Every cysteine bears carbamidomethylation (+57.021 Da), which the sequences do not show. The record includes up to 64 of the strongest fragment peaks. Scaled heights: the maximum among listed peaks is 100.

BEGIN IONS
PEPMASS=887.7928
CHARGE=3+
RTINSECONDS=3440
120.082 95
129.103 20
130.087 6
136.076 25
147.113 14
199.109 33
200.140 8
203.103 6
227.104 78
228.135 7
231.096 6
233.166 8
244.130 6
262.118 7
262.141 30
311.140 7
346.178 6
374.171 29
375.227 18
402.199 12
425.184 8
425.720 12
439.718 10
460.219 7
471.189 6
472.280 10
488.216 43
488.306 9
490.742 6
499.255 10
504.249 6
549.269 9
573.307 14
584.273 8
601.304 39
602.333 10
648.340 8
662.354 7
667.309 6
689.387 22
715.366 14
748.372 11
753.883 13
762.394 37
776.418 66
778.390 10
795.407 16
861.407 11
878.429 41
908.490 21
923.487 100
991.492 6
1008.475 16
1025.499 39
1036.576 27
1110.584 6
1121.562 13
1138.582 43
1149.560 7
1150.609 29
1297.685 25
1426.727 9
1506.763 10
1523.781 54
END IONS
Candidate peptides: {"TEKLENYFIPEFNLFSSNLIDK": 0.99}
Calculated monoisotopic mass: 2660.3374 Da
Precursor mass error: +7.2 ppm
Share of listed intensity explained: 86%
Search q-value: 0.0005
Organism: Homo sapiens
Order not shown by the fragments: T1-E2, K3-L4, E5-N6, S17-N18
Peaks accounted for:
147.113	y1
262.141	y2
375.227	y3
488.306	y4
689.387	y6
776.418	y7
923.487	y8
1036.576	y9
1150.609	y10
1297.685	y11
1426.727	y12
1523.781	y13
762.394	y13++
231.096	b2
472.280	b4
715.366	b6
878.429	b7
439.718	b7++
1025.499	b8
1138.582	b9
129.103	y1-H2O
130.087	y1-NH3
244.130	y2-H2O
1506.763	y13-NH3
753.883	y13-NH3++
861.407	b7-NH3
1008.475	b8-NH3
504.249	b8-H2O++
1121.562	b9-NH3
203.103	a2
1110.584	a9
199.109	int PE-CO
200.140	int NL-CO
227.104	int PE
228.135	int NL
262.118	int FN
311.140	int YF
374.171	int PEF
402.199	int SSNL
425.184	int NYF
488.216	int PEFN
601.304	int PEFNL
748.372	int PEFNLF
120.082	Imm-F
136.076	Imm-Y

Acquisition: This one is from Homo sapiens. The protein sample was treated with trypsin for digestion. Fragment spectra were generated by HCD and measured on Q Exactive.